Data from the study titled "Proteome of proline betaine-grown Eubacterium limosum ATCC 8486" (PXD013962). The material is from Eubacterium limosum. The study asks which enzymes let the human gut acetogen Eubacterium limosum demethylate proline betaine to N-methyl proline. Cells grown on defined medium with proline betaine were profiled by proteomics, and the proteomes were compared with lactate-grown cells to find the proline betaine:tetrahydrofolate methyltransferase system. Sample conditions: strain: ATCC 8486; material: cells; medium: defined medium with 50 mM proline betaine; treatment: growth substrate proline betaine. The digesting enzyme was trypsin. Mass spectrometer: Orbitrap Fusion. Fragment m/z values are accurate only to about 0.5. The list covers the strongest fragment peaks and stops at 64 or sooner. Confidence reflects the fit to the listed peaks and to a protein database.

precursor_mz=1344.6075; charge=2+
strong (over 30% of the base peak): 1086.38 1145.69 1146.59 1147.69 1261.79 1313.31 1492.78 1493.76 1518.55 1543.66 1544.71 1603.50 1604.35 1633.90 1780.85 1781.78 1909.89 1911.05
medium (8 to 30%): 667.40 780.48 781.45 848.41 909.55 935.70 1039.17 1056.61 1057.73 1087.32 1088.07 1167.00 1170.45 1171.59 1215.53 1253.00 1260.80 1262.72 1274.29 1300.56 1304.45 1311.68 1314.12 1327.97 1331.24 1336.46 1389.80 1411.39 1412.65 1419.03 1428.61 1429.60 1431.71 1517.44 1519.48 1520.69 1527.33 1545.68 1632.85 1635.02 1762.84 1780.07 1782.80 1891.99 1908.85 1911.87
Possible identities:
1. IAGDM[Oxidation]YIEFNEEDPLSC[Carbamidomethyl]AEEVIK, very high, 99%
Modified residues: oxidation on M5 and carbamidomethylation on C17; Mass error: +0.8 ppm; Intensity explained: 30%; Bond coverage: 10 of 22; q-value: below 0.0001; Observed mass: 2687.200 Da; Residues whose order the peaks leave open: I1-Y6, P14-L15, C17-K23
Fragment assignments: b6+ = 667.40, b7+ = 780.48, b7+ isotope = 781.45, y7+ = 848.41, b8+ = 909.55, y8+ = 935.70, b9+ = 1056.61, b9+ isotope = 1057.73, y10+ = 1145.69, b10+ = 1170.45, b10+ isotope = 1171.59, y11+ = 1260.80, y12+ = 1389.80, b12+ = 1428.61, b12+ isotope = 1429.60, y13+ = 1518.55, y13+ isotope = 1519.48, b13+ = 1543.66, y14+ = 1632.85, y15-NH3+ = 1762.84, y15+ = 1780.07, y16-NH3+ = 1891.99, y16+ = 1908.85